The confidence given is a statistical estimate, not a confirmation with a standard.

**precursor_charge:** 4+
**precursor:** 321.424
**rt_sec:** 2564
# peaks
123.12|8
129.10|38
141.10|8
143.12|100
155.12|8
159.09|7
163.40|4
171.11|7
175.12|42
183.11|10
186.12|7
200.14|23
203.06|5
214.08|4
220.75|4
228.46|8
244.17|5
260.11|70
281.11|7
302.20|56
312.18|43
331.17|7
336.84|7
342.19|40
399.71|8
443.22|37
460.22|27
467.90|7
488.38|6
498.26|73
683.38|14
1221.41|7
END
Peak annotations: 175.12 y1+ +R; 312.18 y2+ +H; 498.26 y3+ +W; 683.38 y5+ +GK; 342.19 y5++; 228.46 y5+++; 399.71 y6++ +D; 443.22 y7++ +S; 171.11 b2+ +GI; 143.12 a2+; 186.12 GK internal; 159.09 imm. W
Sequence: GINLSDGKWHR, probability 99%
Chemical formula: C56H87N19O16 | Monoisotopic mass: 1281.6578 Da | Bond coverage: 7 of 10 | Protein's organism: Homo sapiens | Precursor neutral mass: 1281.667 Da | Residues the ladder does not order: G1-I2, N3-L4, G7-K8

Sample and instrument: The material is from Homo sapiens. The study compares the secreted proteins (secretome) of parental MDA-MB-231 breast cancer cells and a bone-tropic subclone (1833). Both were grown under normoxia or hypoxia for 24 h. Conditioned media were analysed by label-free proteomics (two repeats) and by SILAC with standard and reverse labelling (two repeats). Conditions of this sample: strain: MDA-MB-231 bone tropic 1833 subclone; material: conditioned medium (secretome); treatment: hypoxia (1% oxygen); time: 24 h; medium: serum-free DMEM; method: label-free. Digestion was done with trypsin. Ions fragmented via HCD.